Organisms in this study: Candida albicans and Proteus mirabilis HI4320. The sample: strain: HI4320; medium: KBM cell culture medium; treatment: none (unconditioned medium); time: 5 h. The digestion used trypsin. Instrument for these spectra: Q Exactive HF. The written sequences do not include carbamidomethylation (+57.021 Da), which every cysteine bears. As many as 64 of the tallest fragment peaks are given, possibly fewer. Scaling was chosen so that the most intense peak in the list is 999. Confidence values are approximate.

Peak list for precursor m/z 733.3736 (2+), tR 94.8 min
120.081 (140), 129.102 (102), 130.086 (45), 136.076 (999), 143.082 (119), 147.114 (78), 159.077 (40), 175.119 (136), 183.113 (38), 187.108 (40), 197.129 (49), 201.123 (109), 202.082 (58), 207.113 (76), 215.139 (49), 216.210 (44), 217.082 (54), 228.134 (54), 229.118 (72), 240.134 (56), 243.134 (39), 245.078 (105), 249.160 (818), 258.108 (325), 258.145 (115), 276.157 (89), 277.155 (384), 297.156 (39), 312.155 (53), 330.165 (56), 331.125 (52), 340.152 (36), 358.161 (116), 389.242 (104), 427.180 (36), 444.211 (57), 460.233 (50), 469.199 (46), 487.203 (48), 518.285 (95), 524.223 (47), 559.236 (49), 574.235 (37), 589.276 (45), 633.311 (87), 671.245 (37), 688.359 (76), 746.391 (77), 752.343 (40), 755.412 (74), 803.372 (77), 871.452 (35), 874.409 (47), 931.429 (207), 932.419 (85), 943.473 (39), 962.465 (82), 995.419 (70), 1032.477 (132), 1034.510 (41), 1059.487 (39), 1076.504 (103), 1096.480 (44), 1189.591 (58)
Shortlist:
#1 IYINSELDEIEK	99%
Modifications: none | Share of listed intensity explained: 67% | Source protein: Ribosomal RNA small subunit methyltransferase H (rsmH, B4F119) | Location: 212-223 | Organism: Proteus mirabilis
Marked peaks: 129.102 is y1-H2O; 130.086 is y1-NH3; 136.076 is imm(Y); 147.114 is y1; 201.123 is internal LD-CO; 202.082 is internal NS; 215.139 is internal EL-CO; 217.082 is internal SE; 228.134 is internal IN; 229.118 is internal LD; 243.134 is internal EL; 245.078 is internal DE; 249.160 is a2; 258.145 is y2-H2O; 276.157 is y2; 277.155 is b2; 312.155 is internal SEL-H2O; 330.165 is internal SEL; 331.125 is internal NSE; 340.152 is internal ELD-H2O; 358.161 is internal ELD; 389.242 is y3; 444.211 is internal INSE; 487.203 is internal ELDE; 518.285 is y4; 633.311 is y5; 746.391 is y6; 931.429 is b8-NH3; 962.465 is y8; 1059.487 is b9-H2O; 1076.504 is y9; 1189.591 is y10